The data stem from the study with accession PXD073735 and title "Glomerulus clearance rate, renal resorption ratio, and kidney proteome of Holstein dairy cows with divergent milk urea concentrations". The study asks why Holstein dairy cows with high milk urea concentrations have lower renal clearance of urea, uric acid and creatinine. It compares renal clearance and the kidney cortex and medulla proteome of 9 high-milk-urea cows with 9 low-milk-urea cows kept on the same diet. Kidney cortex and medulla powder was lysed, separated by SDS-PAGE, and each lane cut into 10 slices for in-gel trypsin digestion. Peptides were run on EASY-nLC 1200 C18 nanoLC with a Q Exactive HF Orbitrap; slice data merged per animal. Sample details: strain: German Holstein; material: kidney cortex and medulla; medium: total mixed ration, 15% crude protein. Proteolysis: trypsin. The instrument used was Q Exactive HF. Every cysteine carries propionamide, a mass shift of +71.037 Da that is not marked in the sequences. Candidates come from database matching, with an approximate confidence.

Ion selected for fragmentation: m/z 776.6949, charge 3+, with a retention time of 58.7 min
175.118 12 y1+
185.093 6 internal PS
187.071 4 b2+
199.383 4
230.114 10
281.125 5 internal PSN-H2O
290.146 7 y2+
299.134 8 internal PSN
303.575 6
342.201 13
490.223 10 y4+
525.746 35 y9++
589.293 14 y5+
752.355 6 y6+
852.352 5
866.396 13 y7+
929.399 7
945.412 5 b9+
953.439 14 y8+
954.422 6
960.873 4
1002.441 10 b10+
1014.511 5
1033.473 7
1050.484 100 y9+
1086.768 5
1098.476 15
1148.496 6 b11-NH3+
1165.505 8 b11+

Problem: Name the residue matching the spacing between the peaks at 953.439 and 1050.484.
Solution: That is a gap of 97.045, so it matches proline (P) (residue mass 97.053).

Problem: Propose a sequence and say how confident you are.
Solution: ADSSSQQLQGYIPSNYVAEDR
Confidence in the match: firm, 99%

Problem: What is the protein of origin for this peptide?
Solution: Tyrosine-protein kinase (FRK, E1BPI3), residues 99 to 119.

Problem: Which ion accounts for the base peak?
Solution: m/z 1050.484 is due to y9+, that is, the last 9 residues (PSNYVAEDR), charge 1+.

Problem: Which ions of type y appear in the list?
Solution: y1, y2, y4, y5, y6, y7, y8 and y9.